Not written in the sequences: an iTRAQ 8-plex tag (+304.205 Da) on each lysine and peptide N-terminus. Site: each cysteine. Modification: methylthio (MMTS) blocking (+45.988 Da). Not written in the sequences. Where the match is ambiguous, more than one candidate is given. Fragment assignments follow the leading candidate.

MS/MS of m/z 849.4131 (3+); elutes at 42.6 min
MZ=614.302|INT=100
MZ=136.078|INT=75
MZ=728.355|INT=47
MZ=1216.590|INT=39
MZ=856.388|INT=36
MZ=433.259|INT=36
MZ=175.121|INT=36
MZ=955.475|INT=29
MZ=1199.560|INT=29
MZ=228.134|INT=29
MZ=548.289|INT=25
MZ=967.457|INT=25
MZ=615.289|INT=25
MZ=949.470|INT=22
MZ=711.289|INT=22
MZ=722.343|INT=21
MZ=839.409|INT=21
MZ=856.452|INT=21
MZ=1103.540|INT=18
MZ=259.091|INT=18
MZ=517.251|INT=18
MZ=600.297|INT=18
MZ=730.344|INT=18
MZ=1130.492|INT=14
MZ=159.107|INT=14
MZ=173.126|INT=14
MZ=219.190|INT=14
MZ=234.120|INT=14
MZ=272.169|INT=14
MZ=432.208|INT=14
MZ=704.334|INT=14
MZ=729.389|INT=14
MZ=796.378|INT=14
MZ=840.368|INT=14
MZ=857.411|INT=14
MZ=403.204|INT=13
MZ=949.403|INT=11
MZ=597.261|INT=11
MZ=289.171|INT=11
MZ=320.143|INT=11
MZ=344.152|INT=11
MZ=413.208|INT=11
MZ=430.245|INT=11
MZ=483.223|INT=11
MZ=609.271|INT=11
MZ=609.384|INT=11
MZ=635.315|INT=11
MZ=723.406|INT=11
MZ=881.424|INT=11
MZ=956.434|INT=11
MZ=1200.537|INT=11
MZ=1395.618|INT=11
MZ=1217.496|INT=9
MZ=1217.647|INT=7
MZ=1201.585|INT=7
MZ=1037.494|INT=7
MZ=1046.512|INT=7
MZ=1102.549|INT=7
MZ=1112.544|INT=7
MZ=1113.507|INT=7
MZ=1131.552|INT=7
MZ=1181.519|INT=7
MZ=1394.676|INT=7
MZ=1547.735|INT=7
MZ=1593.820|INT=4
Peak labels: 614.302 y5, 136.078 Y immonium, 728.355 y6, 1216.590 y10, 856.388 y7, 175.121 y1, 955.475 y8, 1199.560 b9-18, 228.134 internal IN, 548.289 b2, 967.457 b7, 949.470 b7-18, 517.251 y4, 403.204 y3, 956.434 y17(2+), 1200.537 b9-17, 1102.549 y9, 1113.507 b8-17
Candidate peptides:
1) QDSSTGSYSINFVQNPNNNR	0.99
Modifications: only the fixed ones
Chemical formula: C99[13C]7H164N33[15N]O39
Monoisotopic mass: 2545.2100 Da
Error: +2.9 ppm
Share of listed intensity explained: 48%
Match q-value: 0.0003
Protein: Tetratricopeptide repeat protein 1 (TTC1, Q99614)
Protein positions: 273-292
Observed mass: 2545.217 Da

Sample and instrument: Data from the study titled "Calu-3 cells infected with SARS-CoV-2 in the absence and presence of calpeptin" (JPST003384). Organism: Homo sapiens. Protease used: trypsin. Measurements were performed with TripleTOF 5600 as the instrument.